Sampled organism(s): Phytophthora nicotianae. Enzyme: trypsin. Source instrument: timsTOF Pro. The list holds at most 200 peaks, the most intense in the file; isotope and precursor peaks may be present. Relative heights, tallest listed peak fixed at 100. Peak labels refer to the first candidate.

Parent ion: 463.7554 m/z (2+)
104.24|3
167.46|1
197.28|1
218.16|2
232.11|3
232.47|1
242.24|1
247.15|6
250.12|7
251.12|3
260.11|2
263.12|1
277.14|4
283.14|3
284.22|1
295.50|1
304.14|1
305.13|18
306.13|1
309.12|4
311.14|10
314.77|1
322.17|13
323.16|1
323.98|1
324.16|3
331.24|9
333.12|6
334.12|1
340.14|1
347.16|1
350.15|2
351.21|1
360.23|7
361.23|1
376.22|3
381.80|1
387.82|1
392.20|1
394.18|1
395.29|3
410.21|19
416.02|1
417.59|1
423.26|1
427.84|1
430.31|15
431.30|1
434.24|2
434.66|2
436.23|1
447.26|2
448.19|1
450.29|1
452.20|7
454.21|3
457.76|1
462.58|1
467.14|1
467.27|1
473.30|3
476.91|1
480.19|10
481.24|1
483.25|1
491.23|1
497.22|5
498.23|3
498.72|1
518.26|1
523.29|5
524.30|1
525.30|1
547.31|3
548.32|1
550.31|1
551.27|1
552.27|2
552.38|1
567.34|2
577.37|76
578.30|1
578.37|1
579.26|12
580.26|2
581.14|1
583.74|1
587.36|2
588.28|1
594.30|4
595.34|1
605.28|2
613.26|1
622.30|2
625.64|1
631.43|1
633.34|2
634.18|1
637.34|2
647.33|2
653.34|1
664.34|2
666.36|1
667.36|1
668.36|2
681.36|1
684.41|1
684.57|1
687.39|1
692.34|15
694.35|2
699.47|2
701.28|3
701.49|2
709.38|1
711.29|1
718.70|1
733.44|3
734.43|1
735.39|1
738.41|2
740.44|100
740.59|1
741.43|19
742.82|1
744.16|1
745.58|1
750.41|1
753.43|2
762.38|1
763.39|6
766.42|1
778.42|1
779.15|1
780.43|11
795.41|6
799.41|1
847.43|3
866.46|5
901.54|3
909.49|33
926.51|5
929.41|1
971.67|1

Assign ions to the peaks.
331.24 y3
430.31 y4
577.37 y5
740.44 y6
350.15 b2
497.22 b3
709.38 b5
360.23 FVL internal
410.21 YFV internal
498.23 b3 iso1
578.37 y5 iso1
741.43 y6 iso1

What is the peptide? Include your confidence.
{"WYFVLAK": "strong"}

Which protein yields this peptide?
Medium-chain specific acyl-CoA dehydrogenase, mitochondrial (L914_21110, W2M4L3), residues 199 to 205; it is shared, with other genes numbering 3.

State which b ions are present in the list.
b2, b3 and b5.

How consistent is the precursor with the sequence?
Computed m/z 463.7604, giving -10.7 ppm error.

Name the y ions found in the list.
y3, y4, y5 and y6.